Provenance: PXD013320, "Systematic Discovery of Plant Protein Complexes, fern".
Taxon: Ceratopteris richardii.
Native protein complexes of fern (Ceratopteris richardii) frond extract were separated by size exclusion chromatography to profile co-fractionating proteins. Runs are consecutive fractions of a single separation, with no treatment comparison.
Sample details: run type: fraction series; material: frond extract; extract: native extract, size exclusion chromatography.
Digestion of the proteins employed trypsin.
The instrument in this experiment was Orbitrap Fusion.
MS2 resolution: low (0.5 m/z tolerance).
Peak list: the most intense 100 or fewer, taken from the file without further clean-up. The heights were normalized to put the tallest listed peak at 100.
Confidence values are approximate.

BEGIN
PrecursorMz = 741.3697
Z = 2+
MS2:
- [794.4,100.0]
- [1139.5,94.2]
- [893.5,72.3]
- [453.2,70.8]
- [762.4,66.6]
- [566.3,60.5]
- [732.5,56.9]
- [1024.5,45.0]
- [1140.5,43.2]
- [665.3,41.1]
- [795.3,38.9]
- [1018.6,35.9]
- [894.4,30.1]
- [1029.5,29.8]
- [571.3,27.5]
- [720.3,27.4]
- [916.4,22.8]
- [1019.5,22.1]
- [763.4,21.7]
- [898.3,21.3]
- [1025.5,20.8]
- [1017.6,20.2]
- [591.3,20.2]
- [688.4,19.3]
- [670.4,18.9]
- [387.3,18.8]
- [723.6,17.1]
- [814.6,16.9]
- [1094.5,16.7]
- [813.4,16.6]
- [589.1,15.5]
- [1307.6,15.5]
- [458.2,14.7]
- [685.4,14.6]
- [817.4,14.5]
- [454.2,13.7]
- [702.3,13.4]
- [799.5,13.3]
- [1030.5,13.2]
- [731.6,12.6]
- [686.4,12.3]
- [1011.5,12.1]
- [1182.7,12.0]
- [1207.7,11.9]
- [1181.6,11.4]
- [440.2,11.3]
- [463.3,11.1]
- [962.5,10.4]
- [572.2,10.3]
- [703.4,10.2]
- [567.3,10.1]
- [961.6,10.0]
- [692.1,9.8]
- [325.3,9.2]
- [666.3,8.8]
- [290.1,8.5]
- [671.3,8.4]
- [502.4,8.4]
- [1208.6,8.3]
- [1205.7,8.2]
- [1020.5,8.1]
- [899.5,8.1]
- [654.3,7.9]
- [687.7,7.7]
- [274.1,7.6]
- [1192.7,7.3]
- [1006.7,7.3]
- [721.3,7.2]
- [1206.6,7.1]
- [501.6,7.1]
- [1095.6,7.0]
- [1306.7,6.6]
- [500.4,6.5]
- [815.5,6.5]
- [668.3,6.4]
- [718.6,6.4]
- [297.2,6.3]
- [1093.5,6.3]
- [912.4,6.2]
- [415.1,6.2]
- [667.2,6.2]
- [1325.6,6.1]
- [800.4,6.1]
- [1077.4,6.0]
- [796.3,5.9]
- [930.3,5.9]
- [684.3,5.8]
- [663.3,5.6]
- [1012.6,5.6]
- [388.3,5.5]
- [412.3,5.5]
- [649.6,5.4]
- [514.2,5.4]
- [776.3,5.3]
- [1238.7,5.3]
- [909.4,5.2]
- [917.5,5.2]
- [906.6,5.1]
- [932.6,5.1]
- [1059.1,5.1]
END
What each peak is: 290.1 (y2), 453.2 (y3), 566.3 (y4), 665.3 (y5), 794.4 (y6), 893.5 (y7), 1024.5 (y8), 1139.5 (y9), 1238.7 (y10), 1325.6 (y11), 663.3 (y11++), 458.2 (b5), 589.1 (b6), 688.4 (b7), 817.4 (b8), 916.4 (b9), 1029.5 (b10), 1192.7 (b11), 1307.6 (b12), 440.2 (b5-H2O), 670.4 (b7-H2O), 898.3 (b9-H2O), 1011.5 (b10-H2O), 732.5 (precursor-H2O++), 454.2 (y3 isotope), 567.3 (y4 isotope), 666.3 (y5 isotope), 671.3 (b7-H2O isotope), 795.3 (y6 isotope), 894.4 (y7 isotope), 899.5 (b9-H2O isotope), 917.5 (b9 isotope), 1012.6 (b10-H2O isotope), 1025.5 (y8 isotope), 1030.5 (b10 isotope), 1140.5 (y9 isotope)
Putative peptide: VGSVDMVEVIYDR
Estimated confidence: 99%
Mods: none | Chemical formula: C64H104N16O22S | Intensity explained: 57% | Bond coverage: 11 of 12